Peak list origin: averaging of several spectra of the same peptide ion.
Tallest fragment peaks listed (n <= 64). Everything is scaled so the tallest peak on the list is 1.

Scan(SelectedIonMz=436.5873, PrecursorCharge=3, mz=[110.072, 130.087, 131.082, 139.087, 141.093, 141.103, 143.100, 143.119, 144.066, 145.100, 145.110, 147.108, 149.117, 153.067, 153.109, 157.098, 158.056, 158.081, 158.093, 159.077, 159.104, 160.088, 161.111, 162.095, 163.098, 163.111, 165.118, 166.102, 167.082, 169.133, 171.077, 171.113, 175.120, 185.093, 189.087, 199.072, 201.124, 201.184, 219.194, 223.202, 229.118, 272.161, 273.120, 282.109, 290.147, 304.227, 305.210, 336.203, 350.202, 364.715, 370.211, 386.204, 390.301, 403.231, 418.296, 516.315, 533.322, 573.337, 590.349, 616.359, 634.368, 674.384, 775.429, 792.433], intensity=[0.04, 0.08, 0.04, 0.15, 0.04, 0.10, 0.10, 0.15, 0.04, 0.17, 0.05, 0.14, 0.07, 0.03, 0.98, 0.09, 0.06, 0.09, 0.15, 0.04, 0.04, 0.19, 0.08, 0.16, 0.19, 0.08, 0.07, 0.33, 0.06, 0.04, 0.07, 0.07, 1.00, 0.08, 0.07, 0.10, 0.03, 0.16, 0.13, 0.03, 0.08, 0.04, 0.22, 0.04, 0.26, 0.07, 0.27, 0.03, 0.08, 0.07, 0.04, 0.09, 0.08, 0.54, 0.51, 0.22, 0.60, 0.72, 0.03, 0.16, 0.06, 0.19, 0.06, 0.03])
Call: [iTRAQ8plex]-LDTTGLIDR (99%)
Formula: C49[13C]7H98N15[15N]O19 | Calculated mass: 1306.7399 Da | Share of listed intensity explained: 56% | Protein match: 3-oxoacyl-[acyl-carrier-protein] synthase 1 (fabB, P0A953) | Protein positions: 54-62
Ions assigned:
131.082,TG-CO internal
143.119,GL-CO internal
158.093,y1-NH3
159.077,TG internal
171.113,GL internal
175.120,y1
201.124,ID-CO internal
229.118,ID internal
272.161,TGL internal
273.120,y2-NH3
290.147,y2
305.210,tag ion
386.204,y3-NH3
390.301,a1
403.231,y3
418.296,b1
516.315,y4
533.322,b2
573.337,y5
616.359,b3-H2O
634.368,b3
674.384,y6
775.429,y7
792.433,b5

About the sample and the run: The specimen is from Escherichia coli. Fragmentation was carried out by HCD.